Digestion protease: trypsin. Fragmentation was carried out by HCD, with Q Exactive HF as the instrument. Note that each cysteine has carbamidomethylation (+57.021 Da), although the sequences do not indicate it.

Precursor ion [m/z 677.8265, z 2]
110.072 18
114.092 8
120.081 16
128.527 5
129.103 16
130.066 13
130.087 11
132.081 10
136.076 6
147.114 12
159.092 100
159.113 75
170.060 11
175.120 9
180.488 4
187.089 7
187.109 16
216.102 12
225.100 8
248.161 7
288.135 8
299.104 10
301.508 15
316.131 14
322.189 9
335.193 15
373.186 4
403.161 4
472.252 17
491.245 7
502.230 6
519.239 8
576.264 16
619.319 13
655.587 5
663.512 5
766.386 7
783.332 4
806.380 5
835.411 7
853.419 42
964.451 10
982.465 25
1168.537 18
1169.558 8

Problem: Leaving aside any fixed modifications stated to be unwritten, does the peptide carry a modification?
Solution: Negative.

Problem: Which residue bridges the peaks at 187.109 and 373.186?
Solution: Observed difference: 186.077. Matching residue: tryptophan (W). Residue mass: 186.079.

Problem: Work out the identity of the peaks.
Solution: {"110.072": "imm. H", "120.081": "imm. F", "129.103": "y1-18", "130.087": "y1-17", "147.114": "y1", "159.092": "imm. W", "159.113": "a2", "187.109": "b2", "225.100": "int(HS)", "248.161": "y2", "288.135": "int(WE-28)", "316.131": "int(WE)", "335.193": "y3", "373.186": "b3", "403.161": "int(WES)", "472.252": "y4", "502.230": "b4", "519.239": "int(SFFH)", "576.264": "y9-17^2+", "619.319": "y5", "766.386": "y6", "835.411": "y7-18", "853.419": "y7", "964.451": "y8-18", "982.465": "y8", "1168.537": "y9"}

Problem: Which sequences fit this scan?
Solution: SVWESFFHSTK 99%

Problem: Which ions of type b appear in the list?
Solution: b2, b3 and b4.

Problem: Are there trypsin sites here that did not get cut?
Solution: The peptide contains none.

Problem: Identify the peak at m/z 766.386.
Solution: mz=766.386; ion=y6; description=the last 6 residues (FFHSTK), charge 1+